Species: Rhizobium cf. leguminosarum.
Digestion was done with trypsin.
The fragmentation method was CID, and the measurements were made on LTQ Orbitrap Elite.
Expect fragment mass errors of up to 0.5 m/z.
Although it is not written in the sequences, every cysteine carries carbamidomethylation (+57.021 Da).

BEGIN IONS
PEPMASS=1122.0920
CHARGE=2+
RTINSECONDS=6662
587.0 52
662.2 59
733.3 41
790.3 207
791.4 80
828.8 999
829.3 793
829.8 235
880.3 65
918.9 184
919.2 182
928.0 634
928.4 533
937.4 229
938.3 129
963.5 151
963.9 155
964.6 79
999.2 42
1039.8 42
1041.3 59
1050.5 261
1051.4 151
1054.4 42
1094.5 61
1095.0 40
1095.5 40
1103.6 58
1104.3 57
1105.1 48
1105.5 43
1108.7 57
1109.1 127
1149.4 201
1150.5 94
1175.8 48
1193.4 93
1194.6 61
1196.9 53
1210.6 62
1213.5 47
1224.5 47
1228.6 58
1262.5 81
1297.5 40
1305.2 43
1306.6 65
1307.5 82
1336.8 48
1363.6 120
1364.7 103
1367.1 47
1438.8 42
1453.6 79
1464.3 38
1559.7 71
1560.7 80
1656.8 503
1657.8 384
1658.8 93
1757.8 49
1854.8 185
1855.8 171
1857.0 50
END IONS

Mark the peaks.
662.2 [y6] | 733.3 [y7 +A] | 790.3 [y8 +G] | 937.4 [y9 +F] | 1050.5 [y10 +I] | 1149.4 [y11 +V] | 1262.5 [y12 +L] | 1363.6 [y13 +T] | 1559.7 [y15 +PV] | 1656.8 [y16 +P] | 828.8 [y16^2+] | 1757.8 [y17 +T] | 928.0 [y18^2+ +P] | 963.9 [y19^2+ +A] | 587.0 [b6] | 880.3 [b9 +PPV] | 1094.5 [b11 +TL] | 1193.4 [b12 +V] | 1306.6 [b13 +I] | 1453.6 [b14 +F] | 1854.8 [b19 or y18] | 791.4 [y8 iso1] | 938.3 [y9 iso1] | 1051.4 [y10 iso1] | 1150.5 [y11 iso1] | 1194.6 [b12 iso1] | 1364.7 [y13 iso1] | 1560.7 [y15 iso1] | 1657.8 [y16 iso1]

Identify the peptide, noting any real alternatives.
MDAAPTPPVTLVIFGATGDLTR [almost certain, 99%]